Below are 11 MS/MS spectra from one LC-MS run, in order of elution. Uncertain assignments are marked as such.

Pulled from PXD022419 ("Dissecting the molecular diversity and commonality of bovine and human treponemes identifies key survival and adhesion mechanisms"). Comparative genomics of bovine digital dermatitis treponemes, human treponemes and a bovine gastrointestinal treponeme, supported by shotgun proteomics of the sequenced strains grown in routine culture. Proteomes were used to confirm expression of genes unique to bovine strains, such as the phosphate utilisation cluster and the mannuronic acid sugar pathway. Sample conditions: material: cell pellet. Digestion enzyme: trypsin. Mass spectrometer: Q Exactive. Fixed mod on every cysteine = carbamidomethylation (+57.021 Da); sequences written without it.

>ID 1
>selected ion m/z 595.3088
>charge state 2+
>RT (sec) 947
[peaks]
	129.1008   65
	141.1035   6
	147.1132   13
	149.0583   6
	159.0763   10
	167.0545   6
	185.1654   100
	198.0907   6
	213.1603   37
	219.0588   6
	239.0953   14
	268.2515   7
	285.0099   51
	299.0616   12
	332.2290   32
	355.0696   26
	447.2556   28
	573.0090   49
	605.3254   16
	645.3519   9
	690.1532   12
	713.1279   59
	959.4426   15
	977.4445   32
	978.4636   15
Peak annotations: 147.11 y1+, 332.23 y3+, 447.26 y4+, 605.33 y6+, 977.44 y10+, 213.16 b2+, 129.10 y1-H2O+, 959.44 y10-H2O+, 185.17 a2+, 159.08 internal SA
Top hit: VIADADSADGKK, strong
Bonds covered: 5 of 11

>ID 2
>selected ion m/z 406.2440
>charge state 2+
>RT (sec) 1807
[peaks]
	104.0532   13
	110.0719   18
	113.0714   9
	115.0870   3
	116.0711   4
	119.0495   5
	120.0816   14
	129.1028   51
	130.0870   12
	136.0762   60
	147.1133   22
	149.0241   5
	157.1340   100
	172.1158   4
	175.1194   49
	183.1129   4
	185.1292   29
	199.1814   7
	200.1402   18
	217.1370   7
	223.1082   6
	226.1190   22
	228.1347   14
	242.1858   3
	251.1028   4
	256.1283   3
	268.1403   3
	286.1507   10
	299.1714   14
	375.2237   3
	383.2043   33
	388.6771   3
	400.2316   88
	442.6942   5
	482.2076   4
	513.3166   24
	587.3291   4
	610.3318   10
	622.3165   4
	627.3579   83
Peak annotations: 175.12 y1+, 400.23 y3+, 513.32 y4+, 627.36 y5+, 185.13 b2+, 299.17 b3+, 286.15 y2-NH3+, 383.20 y3-NH3+, 610.33 y5-NH3+, 157.13 a2+, 200.14 internal LN-CO, 226.12 internal PQ, 228.13 internal LN
Top hit: ALNIPQR, very strong
Bonds covered: 4 of 6

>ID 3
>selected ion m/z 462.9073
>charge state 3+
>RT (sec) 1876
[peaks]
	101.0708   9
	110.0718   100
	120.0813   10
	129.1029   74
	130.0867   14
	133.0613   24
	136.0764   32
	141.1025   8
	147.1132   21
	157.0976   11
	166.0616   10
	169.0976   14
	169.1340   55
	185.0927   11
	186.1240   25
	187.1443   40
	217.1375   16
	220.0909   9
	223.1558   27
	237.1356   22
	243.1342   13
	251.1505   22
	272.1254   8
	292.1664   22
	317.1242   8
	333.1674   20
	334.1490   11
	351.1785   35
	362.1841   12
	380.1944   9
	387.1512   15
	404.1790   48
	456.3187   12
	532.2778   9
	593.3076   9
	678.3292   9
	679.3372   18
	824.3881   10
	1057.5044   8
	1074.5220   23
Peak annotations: 133.06 y1+, 220.09 y2+, 404.18 y4+, 532.28 y5+, 824.39 y7+, 1074.52 y9+, 387.15 y4-NH3+, 1057.50 y9-NH3+, 186.12 a2+, 272.13 internal PSS, 351.18 internal NVH, 362.18 internal HIE-H2O, 380.19 internal HIE, 110.07 Imm-H, 136.08 Imm-Y
Top hit: VNVHIEYKPSSN, very strong
Bonds covered: 6 of 11

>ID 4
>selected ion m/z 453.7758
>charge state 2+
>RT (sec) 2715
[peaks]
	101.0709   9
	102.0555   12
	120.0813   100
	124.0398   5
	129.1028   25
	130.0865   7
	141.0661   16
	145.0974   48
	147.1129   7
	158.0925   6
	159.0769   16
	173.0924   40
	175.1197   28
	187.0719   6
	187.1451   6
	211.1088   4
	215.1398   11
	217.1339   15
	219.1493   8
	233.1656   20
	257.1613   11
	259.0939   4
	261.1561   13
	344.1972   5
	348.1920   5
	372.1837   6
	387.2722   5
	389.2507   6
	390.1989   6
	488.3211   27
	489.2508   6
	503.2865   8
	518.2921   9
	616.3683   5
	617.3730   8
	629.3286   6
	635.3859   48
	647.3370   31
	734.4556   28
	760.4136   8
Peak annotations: 175.12 y1+, 387.27 y3+, 488.32 y4+, 635.39 y5+, 734.46 y6+, 173.09 b2+, 158.09 y1-NH3+, 257.16 y2-NH3+, 617.37 y5-H2O+, 145.10 a2+, 187.15 internal TI-CO, 215.14 internal TI, 348.19 internal VFT, 120.08 Imm-F
Top hit: TAVFTIVR, very strong
Bonds covered: 5 of 7
Likely interfering peptide: GEPFADKILEGGK/3 at m/z 454.24, with 147.11 y1+, 187.07 b2+, 261.16 y3+, 390.20 y4+, 503.29 y5+, 616.37 y6+

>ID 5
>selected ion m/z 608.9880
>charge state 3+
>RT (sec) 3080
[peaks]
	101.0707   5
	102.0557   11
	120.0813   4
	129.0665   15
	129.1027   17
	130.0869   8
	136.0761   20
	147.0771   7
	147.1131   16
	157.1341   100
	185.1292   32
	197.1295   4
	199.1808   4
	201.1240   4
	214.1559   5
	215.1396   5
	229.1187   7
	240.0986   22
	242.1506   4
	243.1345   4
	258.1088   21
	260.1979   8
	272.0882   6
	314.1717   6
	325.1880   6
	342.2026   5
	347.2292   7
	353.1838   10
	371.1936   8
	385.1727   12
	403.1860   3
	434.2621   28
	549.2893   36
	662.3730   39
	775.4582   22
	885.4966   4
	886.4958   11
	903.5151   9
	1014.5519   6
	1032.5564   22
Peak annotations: none
Top hit: unassigned
Part of the spectrum fits: AIEQIIDSSIK/2 at m/z 608.84, with 147.11 y1+, 185.13 b2+, 260.20 y2+, 314.17 b3+, 347.23 y3+, 434.26 y4+, 549.29 y5+, 662.37 y6+, 775.46 y7+, 903.52 y8+, 1032.56 y9+

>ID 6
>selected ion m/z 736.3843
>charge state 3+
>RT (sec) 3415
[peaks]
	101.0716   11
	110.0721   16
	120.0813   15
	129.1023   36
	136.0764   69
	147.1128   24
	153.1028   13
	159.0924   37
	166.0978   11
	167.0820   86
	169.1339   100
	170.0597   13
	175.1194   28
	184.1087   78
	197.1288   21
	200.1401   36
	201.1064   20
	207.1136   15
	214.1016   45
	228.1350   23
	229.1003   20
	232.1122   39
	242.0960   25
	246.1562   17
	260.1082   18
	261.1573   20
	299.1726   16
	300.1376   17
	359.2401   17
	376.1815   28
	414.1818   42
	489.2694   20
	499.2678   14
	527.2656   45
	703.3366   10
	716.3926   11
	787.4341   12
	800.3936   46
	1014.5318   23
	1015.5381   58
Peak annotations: 175.12 y1+, 246.16 y2+, 359.24 y3+, 703.34 y6+, 800.39 y7+, 228.14 b2+, 200.14 a2+, 110.07 Imm-H
Top hit: NIVEHIEVSALTTPDNDLAR, strong
Bonds covered: 6 of 19

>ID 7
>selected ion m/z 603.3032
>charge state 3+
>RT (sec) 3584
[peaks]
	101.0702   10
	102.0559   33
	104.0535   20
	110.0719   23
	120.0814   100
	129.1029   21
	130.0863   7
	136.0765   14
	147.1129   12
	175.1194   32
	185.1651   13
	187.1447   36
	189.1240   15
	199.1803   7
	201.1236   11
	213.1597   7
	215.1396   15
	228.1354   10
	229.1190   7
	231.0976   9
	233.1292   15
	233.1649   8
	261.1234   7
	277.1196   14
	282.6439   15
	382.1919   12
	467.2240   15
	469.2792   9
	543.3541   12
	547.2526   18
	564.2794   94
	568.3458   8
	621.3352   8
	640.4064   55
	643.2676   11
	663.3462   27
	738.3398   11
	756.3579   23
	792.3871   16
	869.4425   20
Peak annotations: 175.12 y1+, 467.22 y3+, 564.28 y4+, 282.64 y4++, 663.35 y5+, 792.39 y6+, 382.19 b3+, 643.27 b5+, 756.36 b6+, 869.44 b7+, 547.25 y4-NH3+, 738.34 b6-H2O+, 187.14 internal TL-CO, 201.12 internal EV-CO, 215.14 internal TL, 229.12 internal EV, 233.13 internal PY-CO, 261.12 internal PY, 277.12 internal FE, 102.06 Imm-E, 104.05 Imm-M, 110.07 Imm-H, 120.08 Imm-F, 136.08 Imm-Y
Top hit: MLHCTLLFEVPYER, very strong
Bonds covered: 9 of 13
Likely interfering peptide: LVQGAVLVEEMPPVTVK/3 at m/z 603.68, with 147.11 y1+, 213.16 b2+, 469.28 b5+, 543.35 y5+, 568.35 b6+, 640.41 y6+

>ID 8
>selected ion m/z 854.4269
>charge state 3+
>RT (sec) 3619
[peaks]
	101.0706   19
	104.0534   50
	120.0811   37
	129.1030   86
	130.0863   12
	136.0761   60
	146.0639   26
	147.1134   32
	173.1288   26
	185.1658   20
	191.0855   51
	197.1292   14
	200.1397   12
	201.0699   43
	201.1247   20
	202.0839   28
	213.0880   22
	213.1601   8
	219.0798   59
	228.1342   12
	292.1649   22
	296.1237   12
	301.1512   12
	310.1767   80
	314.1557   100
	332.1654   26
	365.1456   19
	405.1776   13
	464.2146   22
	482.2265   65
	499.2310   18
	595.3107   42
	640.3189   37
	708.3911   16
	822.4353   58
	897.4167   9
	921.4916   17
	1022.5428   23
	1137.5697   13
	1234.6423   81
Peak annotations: 147.11 y1+, 310.18 y2+, 482.23 y4+, 595.31 y5+, 708.39 y6+, 822.44 y7+, 921.49 y8+, 1022.54 y9+, 1137.57 y10+, 1234.64 y11+, 219.08 b2+, 332.17 b3+, 129.10 y1-H2O+, 130.09 y1-NH3+, 292.16 y2-H2O+, 464.21 y4-H2O+, 201.07 b2-H2O+, 314.16 b3-H2O+, 191.09 a2+, 173.13 internal SI-CO, 185.17 internal IV-CO, 200.14 internal NL-CO, 201.12 internal SI, 202.08 internal SN, 213.09 internal PD, 213.16 internal IV, 228.13 internal NL, 301.15 internal VSN, 365.15 internal SNY, 405.18 internal FEQ, 101.07 Imm-Q, 104.05 Imm-M, 120.08 Imm-F, 136.08 Imm-Y
Top hit: MSIVSNYKFEQPDTVNLIGDYK, very strong
Bonds covered: 12 of 21

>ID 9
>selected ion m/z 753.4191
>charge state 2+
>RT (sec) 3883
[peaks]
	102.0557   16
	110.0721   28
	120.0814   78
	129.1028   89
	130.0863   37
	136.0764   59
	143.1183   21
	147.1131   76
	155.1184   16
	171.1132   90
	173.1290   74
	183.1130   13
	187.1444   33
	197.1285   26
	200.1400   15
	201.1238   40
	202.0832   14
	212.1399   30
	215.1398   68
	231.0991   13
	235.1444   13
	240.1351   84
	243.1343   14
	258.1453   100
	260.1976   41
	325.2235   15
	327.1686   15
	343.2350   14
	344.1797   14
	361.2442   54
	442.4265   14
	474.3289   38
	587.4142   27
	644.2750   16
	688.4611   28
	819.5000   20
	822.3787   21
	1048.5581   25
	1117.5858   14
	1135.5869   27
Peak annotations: 147.11 y1+, 260.20 y2+, 361.24 y3+, 474.33 y4+, 587.41 y5+, 688.46 y6+, 819.50 y7+, 171.11 b2+, 258.15 b3+, 129.10 y1-H2O+, 130.09 y1-NH3+, 343.24 y3-H2O+, 1117.59 y10-H2O+, 240.14 b3-H2O+, 143.12 a2+, 173.13 internal SL-CO, 183.11 internal SL-H2O, 187.14 internal TL-CO, 197.13 internal TL-H2O, 201.12 internal SL, 202.08 internal SN, 215.14 internal TL
Top hit: LGSLSNDMTLLTLK, very strong
Bonds covered: 9 of 13

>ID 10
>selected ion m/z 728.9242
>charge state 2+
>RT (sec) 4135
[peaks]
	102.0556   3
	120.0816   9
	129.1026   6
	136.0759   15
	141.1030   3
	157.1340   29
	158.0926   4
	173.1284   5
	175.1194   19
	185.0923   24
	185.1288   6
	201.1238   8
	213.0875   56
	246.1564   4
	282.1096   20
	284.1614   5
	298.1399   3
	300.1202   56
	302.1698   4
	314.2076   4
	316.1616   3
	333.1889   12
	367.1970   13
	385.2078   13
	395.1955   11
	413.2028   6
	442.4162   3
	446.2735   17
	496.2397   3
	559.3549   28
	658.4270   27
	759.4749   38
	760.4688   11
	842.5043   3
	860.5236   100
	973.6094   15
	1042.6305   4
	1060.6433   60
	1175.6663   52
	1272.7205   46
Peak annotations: 175.12 y1+, 246.16 y2+, 333.19 y3+, 446.27 y4+, 559.35 y5+, 658.43 y6+, 759.47 y7+, 860.52 y8+, 973.61 y9+, 1060.64 y10+, 1175.67 y11+, 1272.72 y12+, 185.13 b2+, 158.09 y1-NH3+, 316.16 y3-NH3+, 842.50 y8-H2O+, 1042.63 y10-H2O+, 157.13 a2+, 173.13 internal SL-CO, 185.09 internal PD-CO, 201.12 internal SL, 213.09 internal PD, 282.11 internal PDS-H2O, 284.16 internal SLT-H2O, 300.12 internal PDS, 302.17 internal SLT, 314.21 internal TVL, 413.20 internal LPDS
Top hit: ALPDSLTTVLLSAR, very strong
Bonds covered: 12 of 13

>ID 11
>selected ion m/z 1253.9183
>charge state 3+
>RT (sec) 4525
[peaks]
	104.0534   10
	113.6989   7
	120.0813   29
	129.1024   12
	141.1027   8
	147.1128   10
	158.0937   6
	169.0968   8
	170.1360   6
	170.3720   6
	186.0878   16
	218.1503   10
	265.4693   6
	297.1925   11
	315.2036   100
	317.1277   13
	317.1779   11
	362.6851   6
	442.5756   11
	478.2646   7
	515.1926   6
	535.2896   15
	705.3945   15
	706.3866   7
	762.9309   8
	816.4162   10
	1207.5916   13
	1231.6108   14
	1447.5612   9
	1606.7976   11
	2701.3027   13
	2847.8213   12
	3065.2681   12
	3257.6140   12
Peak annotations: 147.11 y1+, 218.15 y2+, 315.20 y3+, 478.26 y4+, 535.29 y5+, 705.39 y7+, 186.09 b2+, 317.13 b3+, 1231.61 b11+, 129.10 y1-H2O+, 297.19 y3-H2O+, 816.42 y8-H2O+, 515.19 b5-H2O+, 158.09 a2+, 141.10 internal PA-CO, 169.10 internal PA, 104.05 Imm-M, 120.08 Imm-F
Top hit: NAMESIKENTIFTNCGLTEDGDIWWEGIGYPAK, strong
Bonds covered: 9 of 32